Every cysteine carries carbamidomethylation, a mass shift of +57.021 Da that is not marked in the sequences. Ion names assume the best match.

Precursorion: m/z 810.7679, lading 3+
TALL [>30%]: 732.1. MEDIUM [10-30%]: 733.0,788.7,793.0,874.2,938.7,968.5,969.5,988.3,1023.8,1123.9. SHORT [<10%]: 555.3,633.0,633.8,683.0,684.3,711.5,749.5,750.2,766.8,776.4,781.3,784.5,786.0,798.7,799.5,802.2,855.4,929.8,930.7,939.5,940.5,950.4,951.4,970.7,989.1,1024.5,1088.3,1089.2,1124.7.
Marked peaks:
b6: 555.3
y11++: 633.0
b7: 684.3
y13++: 732.1
y14++: 788.7
b9: 855.4
y16++: 874.2
y17++: 938.7
b10-H2O: 950.4
b10-NH3: 951.4
b10: 968.5
b10 13C: 969.5
y18++: 988.3
y19++: 1023.8
y20++: 1088.3
y21++: 1123.9
Peptide: AIAEAVENGLPTPRPPVDLDLDK, high
Modifications: none; Mass error: +0.7 ppm; Share of listed intensity explained: 66%; Residues the ladder does not order: A1-I2, N8-G9, P11-T12, P13-K23

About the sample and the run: The analysed material came from Ceratopteris richardii. Sample conditions: run type: fraction series; material: frond extract; extract: native extract, size exclusion chromatography. Proteins were cut into peptides with trypsin. Which instrument? Orbitrap Fusion. Fragments were measured at unit resolution, so match them within 0.5 m/z.